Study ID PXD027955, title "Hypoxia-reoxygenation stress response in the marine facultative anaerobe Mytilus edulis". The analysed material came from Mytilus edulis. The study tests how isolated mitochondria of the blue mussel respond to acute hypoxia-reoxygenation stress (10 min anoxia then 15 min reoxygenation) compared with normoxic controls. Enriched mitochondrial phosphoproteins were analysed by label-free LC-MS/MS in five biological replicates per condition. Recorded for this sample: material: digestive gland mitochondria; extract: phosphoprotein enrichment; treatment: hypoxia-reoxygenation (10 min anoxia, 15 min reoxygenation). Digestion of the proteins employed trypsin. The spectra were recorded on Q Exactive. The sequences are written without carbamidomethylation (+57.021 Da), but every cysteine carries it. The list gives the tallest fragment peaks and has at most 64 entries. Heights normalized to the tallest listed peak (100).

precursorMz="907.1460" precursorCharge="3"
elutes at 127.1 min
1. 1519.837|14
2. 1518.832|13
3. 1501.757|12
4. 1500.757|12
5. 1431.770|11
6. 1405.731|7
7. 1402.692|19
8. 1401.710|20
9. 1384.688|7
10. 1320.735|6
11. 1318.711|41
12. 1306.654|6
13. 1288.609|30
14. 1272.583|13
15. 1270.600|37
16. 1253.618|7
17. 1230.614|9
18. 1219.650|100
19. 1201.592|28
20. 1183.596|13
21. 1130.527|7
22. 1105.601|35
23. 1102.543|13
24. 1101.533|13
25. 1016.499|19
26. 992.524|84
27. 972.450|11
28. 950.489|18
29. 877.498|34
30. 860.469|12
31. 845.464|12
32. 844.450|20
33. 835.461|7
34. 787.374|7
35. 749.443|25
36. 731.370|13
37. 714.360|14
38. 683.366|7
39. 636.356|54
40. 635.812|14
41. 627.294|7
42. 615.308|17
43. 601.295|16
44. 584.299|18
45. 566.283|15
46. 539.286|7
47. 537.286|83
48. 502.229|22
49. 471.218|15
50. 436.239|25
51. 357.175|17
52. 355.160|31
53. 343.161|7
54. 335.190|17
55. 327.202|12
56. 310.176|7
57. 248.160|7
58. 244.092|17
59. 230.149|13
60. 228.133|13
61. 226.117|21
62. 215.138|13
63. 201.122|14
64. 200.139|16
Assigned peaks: {"y2+ +TK": 248.160, "y3+ +S": 335.190, "y4+ +T": 436.239, "y5+ +T": 537.286, "y6+ +V": 636.356, "y7+ +L": 749.443, "y8+ +Q": 877.498, "y9+ +D": 992.524, "y10+ +L": 1105.601, "y11+ +N": 1219.650, "y12+ +V": 1318.711, "y14+ +SL": 1518.832, "b2+ +KT": 230.149, "b3+ +P": 327.202, "b4++ +Q": 228.133, "b5+ +E": 584.299, "b6+ +F": 731.370, "b7+ +L": 844.450, "b9+ +GD": 1016.499, "b10+ +N": 1130.527, "b11+ +A": 1201.592, "b11++": 601.295, "b12+ +S": 1288.609, "b13+ +L": 1401.710, "b14+ +V": 1500.757, "y8-NH3+": 860.469, "b3-NH3+": 310.176, "b5-H2O+": 566.283, "b12-H2O+": 1270.600, "b12-H2O++": 635.812, "b13-NH3+": 1384.688, "a10+": 1102.543, "SL internal": 201.122, "PQ internal": 226.117, "DQ internal": 244.092, "NLD internal": 343.161, "PQE internal": 355.160, "LDQ internal": 357.175, "NLDQ internal": 471.218, "PQEF internal": 502.229, "PQEFL internal": 615.308, "b14+ isotope": 1501.757, "y14+ isotope": 1519.837}
Assignment: KTPQEFLGDNASLVNLDQLVTTSTK (confident, 99%)
Modifications: none
Molecular formula: C118H195N31O42
Monoisotopic mass: 2718.4076 Da
Error: +3.2 ppm
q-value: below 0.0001
From protein: EPN (MEDL_1906, A0A8S3PRM5)
Residues: 452-476
Species: Mytilus edulis
Measured neutral mass: 2718.416 Da